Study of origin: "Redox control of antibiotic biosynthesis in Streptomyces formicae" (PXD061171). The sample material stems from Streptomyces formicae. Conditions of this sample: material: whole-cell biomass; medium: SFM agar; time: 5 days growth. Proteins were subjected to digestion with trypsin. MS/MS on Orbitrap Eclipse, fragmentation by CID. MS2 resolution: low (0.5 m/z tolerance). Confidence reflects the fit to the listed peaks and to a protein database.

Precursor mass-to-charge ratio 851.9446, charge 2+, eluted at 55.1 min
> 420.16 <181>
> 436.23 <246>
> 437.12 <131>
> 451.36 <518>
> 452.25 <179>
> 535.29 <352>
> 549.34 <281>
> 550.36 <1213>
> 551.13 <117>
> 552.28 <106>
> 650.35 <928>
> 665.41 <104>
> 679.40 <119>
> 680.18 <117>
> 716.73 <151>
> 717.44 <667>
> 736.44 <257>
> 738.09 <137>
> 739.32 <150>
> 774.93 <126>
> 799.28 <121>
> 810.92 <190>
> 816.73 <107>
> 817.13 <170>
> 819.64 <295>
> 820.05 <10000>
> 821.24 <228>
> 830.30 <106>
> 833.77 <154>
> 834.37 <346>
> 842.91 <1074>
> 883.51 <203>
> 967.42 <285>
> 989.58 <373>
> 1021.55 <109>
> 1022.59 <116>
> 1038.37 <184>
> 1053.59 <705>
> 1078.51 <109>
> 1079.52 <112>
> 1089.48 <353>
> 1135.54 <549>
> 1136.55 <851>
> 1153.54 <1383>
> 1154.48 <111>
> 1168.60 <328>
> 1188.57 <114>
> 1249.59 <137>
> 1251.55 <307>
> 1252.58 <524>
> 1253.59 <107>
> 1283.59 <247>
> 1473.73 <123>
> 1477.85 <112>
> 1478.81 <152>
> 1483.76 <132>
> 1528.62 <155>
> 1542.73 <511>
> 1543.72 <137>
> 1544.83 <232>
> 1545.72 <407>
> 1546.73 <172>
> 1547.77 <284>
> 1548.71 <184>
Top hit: (+304.21)-DDDGLM(+15.99)ADVK(+304.21) - 99%
Mods: a TMTpro tag on the N-terminus, oxidation on M6 and a TMTpro tag on K10
Calculated monoisotopic mass: 1701.8740 Da
Precursor mass error: +0.4 ppm
Intensity explained: 35%
Cleavages seen: 8 of 9
Source protein: Putative thioesterase (KY5_7339, A0A291QLE5)
Species: Streptomyces formicae
Measured neutral mass: 1701.875 Da
Residues the ladder does not order: G4-L5
Fragment ions: y1 at 451.36 | y1 isotope at 452.25 | b2 at 535.29 | y2 at 550.36 | b3 at 650.35 | y3 at 665.41 | y4 at 736.44 | p-H2O++ at 842.91 | y5 at 883.51 | b6 at 967.42 | y7 at 1053.59 | b8-H2O at 1135.54 | b8-NH3 at 1136.55 | b8 at 1153.54 | b8 isotope at 1154.48 | y8 at 1168.60 | b9 at 1252.58 | b9 isotope at 1253.59 | y9 at 1283.59